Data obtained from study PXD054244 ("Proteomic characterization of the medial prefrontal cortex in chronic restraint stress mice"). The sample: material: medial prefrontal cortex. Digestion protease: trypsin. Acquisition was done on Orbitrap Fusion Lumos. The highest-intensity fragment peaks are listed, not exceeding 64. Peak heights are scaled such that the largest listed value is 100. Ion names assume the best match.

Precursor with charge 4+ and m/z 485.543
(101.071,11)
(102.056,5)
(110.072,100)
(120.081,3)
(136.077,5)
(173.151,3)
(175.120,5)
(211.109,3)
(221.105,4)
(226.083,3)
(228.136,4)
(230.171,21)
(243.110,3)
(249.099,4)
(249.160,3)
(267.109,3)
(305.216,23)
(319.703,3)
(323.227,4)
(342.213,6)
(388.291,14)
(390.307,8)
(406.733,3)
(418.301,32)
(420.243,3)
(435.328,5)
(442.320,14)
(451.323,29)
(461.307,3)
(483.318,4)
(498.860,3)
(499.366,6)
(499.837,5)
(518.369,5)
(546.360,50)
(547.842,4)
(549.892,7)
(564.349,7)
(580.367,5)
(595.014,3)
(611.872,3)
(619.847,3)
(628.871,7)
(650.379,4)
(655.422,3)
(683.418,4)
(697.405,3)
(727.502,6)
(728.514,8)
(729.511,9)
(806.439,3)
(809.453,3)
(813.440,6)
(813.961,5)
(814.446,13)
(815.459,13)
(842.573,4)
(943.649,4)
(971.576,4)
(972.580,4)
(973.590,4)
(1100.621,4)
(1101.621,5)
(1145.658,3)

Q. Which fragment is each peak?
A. 451.323 (y1); 442.320 (y2++); 499.837 (y3++); 564.349 (y4++); 628.871 (y5++); 697.405 (y6++); 418.301 (b1); 546.360 (b2); 683.418 (b3); 342.213 (b3++); 406.733 (b4++); 390.307 (a1); 518.369 (a2); 655.422 (a3); 249.099 (internal HE-H2O); 267.109 (internal HE); 101.071 (imm Q); 102.056 (imm E); 110.072 (imm H); 305.216 (cleaved tag)

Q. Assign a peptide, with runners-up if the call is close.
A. [TMTpro]-LQHEEDK[TMTpro]K[TMTpro]
Conf.: 0.99

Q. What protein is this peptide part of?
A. Family with sequence similarity 184, member A (Fam184a, E9PW83), residues 661 to 668.

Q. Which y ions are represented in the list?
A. y1, y2, y3, y4, y5 and y6.

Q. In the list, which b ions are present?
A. b1, b2, b3 and b4.